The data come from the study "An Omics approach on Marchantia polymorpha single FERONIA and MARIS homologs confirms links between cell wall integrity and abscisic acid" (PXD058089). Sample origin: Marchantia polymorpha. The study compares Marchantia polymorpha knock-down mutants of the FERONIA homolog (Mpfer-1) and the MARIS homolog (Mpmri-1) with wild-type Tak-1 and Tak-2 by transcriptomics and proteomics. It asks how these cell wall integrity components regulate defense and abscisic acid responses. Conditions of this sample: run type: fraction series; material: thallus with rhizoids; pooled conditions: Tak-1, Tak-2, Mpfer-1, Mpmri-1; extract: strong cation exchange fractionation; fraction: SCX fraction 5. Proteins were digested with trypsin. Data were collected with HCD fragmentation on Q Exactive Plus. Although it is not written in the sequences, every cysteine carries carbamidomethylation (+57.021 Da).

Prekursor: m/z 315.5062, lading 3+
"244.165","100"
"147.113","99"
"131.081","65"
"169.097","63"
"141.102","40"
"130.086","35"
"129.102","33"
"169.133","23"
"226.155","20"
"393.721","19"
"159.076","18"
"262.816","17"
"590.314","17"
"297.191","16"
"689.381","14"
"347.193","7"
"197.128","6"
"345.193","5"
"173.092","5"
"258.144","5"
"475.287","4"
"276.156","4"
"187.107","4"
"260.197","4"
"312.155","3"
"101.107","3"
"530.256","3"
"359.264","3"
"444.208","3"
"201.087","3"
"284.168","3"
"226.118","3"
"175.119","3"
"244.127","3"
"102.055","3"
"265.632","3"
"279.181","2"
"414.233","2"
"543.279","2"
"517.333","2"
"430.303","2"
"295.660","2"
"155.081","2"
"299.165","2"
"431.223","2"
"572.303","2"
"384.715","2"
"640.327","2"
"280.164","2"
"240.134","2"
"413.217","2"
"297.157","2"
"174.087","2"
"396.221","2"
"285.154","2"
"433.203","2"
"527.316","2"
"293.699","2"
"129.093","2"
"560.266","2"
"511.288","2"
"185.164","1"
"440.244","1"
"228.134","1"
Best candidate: SAPVDKAEK [99%]
Modified residues: none | Share of listed intensity explained: 72% | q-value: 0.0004
Assigned peaks: {"147.113": "y1", "276.156": "y2", "347.193": "y3", "475.287": "y4", "590.314": "y5", "295.660": "y5(2+)", "689.381": "y6", "345.193": "y6(2+)", "393.721": "y7(2+)", "262.816": "y7(3+)", "159.076": "b2", "129.102": "y1-H2O", "130.086": "y1-NH3", "258.144": "y2-H2O", "572.303": "y5-H2O", "384.715": "y7-H2O(2+)", "131.081": "a2", "228.134": "a3", "141.102": "int. AP-CO", "169.097": "int. AP", "169.133": "int. PV-CO", "173.092": "int. AE-CO", "197.128": "int. PV", "201.087": "int. AE", "244.127": "int. DK", "312.155": "int. PVD", "414.233": "int. VDKA", "444.208": "int. DKAE", "511.288": "int. PVDKA", "640.327": "int. PVDKAE", "101.107": "imm K", "102.055": "imm E"}